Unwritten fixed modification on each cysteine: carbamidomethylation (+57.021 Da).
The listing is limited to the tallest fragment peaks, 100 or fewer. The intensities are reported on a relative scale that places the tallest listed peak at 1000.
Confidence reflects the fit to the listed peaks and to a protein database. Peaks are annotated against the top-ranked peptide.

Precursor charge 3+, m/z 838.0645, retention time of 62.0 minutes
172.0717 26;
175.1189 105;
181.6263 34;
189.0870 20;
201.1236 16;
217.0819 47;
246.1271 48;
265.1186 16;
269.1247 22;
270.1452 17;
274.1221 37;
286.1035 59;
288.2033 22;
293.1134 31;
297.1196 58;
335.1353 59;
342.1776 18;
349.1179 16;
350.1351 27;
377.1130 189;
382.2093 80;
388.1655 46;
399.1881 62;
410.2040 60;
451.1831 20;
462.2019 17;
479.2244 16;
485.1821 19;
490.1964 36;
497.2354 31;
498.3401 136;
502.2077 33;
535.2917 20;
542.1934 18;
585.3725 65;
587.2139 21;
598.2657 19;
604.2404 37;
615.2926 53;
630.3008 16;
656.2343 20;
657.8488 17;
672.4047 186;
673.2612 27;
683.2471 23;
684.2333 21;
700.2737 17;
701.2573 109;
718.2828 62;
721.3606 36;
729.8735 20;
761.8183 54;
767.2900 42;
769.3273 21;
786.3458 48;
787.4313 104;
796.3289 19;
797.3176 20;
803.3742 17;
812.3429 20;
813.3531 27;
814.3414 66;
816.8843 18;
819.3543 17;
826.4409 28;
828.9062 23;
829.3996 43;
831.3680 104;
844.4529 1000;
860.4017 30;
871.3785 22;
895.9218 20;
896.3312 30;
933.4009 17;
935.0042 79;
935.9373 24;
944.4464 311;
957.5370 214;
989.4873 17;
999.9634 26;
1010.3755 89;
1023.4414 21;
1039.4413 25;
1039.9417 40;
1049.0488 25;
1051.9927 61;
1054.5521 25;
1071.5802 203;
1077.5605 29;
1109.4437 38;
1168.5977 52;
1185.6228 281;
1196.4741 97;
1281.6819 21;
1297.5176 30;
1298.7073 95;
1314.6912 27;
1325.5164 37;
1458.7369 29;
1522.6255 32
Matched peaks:
y5: 535.2917
y9: 989.4873
y15^2: 816.8843
y16^2 +S: 860.4017
y17^2 +A: 895.9218
y18^2 +P: 944.4464
y20^2 +SQ: 1051.9927
b3 +[Gln->pyro-Glu]-QNA: 297.1196
b4 +I: 410.2040
b5 +S: 497.2354
y18-NH3^2: 935.9373
y19-NH3^2: 999.9634
b5-H2O: 479.2244
a3: 269.1247
a4: 382.2093
Peptide: [Gln->pyro-Glu]-QNAISQPASGNTFSHHSMVSMLGK
Match confidence: strong
Theoretical neutral mass: 2511.1635 Da; Mass error: +3.3 ppm; Cleavages seen: 9 of 23; Protein's organism: Cricetulus griseus; Neutral mass: 2511.172 Da; Stretches of unproven order: Q1-A3, G10-H15, H16-V19, S20-K24
Likely co-fragmented peptide: SECLNNIGDSSPLIR, charge 2, m/z 837.91; its peaks: y1 175.1189, b2 217.0819, y2 288.2033, b3 377.1130, b4 490.1964, y4 498.3401, y5 585.3725, b5 604.2404, y6 672.4047, b6 718.2828, y7 787.4313, b7 831.3680, y8 844.4529, y9 957.5370, y10 1071.5802, y11 1185.6228, y12 1298.7073, y13 1458.7369

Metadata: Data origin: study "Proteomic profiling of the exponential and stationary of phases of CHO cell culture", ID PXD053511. This sample is of Cricetulus griseus origin. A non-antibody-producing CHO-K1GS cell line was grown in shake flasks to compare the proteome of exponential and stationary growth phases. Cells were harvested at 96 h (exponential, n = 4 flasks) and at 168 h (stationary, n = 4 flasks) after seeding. Sample conditions: strain: CHO-K1GS (non-antibody producing); material: cell pellet; medium: CD FortiCHO with 4 mM L-glutamine; treatment: cycloheximide before harvest; dose: 100 µg/ml for 5 min; time: 96 h (exponential phase). The sample was digested using trypsin. The fragmentation method was HCD, and the measurements were made on Orbitrap Eclipse.